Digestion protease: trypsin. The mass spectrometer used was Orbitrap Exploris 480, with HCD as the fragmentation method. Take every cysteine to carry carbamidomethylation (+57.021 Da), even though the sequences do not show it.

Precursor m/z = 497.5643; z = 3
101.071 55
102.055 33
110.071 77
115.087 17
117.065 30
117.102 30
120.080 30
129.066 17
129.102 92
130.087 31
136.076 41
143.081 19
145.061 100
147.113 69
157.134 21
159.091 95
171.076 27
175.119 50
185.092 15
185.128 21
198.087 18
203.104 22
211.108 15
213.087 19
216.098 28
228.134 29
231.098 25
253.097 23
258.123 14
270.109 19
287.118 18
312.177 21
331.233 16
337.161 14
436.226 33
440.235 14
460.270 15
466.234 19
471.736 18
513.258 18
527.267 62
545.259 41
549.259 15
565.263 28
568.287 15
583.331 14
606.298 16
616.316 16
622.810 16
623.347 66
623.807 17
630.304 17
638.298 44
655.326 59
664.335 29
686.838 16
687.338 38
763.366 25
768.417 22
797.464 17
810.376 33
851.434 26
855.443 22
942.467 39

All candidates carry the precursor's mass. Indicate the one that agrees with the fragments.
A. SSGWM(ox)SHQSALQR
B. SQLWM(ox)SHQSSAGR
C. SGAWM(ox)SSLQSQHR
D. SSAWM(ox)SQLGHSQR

C fits best. Count the b and y ions that match: 2 for A, 3 for B, 13 for C and 2 for D.

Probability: 0.99
Peak identities: 145.06 b2 | 159.09 immonium W | 110.07 immonium H | 527.27 y4 | 655.33 y5 | 101.07 immonium Q | 175.12 y1 | 638.30 y10 2+ | 545.26 y9 2+ | 942.47 y8 | 117.07 a2 | 216.10 b3 | 768.42 y6 | 855.44 y7 | 312.18 y2 | 198.09 b3-H2O | 471.74 y8 2+ | 513.26 y9-CH4SO 2+ | 606.30 y10-CH4SO 2+ | 440.24 y3